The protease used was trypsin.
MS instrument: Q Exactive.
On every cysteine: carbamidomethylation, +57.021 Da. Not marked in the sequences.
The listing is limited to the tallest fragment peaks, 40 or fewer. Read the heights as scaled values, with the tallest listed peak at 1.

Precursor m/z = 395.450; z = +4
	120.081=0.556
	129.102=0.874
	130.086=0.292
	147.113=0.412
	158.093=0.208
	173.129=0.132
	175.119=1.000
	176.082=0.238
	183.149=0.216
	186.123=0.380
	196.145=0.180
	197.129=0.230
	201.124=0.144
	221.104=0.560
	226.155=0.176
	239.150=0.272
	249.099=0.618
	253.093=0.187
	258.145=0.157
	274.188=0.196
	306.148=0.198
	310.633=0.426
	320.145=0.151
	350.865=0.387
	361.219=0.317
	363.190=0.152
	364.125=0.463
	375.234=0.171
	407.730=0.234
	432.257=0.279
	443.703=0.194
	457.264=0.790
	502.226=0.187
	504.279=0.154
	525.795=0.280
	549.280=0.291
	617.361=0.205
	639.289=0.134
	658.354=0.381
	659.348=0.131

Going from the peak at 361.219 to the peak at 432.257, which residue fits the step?
They sit 71.038 apart, and that matches alanine (A) (residue mass 71.037).

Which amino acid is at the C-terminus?
Arginine, R.

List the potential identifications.
1) EHDFHVRPEASVR - very strong, 99%

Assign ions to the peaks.
175.119  y1
457.264  y8++
249.099  b2-H2O
120.081  imm. F
364.125  b3-H2O
350.865  y9+++
658.354  y6
361.219  y3
525.795  y9++
432.257  y4
407.730  y7++
158.093  y1-NH3
274.188  y2
253.093  HD internal
258.145  ASV internal
363.190  y12++++